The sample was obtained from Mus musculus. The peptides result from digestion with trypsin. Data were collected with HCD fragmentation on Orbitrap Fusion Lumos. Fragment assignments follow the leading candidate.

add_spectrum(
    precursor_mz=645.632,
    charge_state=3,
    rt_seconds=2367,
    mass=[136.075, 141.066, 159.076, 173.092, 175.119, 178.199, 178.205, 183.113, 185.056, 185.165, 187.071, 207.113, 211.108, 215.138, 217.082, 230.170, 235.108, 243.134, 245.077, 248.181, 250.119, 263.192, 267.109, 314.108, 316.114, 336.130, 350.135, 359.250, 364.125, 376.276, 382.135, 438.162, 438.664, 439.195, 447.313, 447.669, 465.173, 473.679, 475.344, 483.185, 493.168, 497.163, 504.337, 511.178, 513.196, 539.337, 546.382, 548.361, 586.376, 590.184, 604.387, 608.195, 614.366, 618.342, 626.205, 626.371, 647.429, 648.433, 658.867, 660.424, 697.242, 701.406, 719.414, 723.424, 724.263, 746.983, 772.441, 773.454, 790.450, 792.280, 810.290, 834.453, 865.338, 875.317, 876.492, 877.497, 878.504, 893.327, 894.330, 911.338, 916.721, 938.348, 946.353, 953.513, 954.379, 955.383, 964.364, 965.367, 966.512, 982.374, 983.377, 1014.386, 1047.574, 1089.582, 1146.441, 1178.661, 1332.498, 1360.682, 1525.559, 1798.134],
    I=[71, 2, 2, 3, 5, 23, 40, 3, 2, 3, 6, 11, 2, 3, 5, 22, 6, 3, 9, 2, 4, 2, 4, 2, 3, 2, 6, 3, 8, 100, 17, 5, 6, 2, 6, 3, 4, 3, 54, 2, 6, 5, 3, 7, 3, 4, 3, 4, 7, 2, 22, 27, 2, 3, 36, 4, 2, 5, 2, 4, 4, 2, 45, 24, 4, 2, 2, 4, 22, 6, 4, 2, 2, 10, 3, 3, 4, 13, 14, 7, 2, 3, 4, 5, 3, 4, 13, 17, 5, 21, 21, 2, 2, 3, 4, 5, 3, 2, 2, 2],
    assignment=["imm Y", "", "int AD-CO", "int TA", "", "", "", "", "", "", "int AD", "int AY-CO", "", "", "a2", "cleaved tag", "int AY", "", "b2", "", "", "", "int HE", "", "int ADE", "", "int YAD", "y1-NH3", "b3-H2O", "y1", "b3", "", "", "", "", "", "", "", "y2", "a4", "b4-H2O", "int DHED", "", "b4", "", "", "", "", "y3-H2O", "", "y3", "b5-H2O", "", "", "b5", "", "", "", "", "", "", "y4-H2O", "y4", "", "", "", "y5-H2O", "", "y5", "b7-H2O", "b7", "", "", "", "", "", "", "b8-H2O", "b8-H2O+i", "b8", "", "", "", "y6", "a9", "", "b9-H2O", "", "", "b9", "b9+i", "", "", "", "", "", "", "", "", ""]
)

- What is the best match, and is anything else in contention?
  #1 EDHEDPSTAYADEVK[TMT6plex], probability 99%

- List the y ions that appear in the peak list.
  y1, y2, y3, y4, y5 and y6.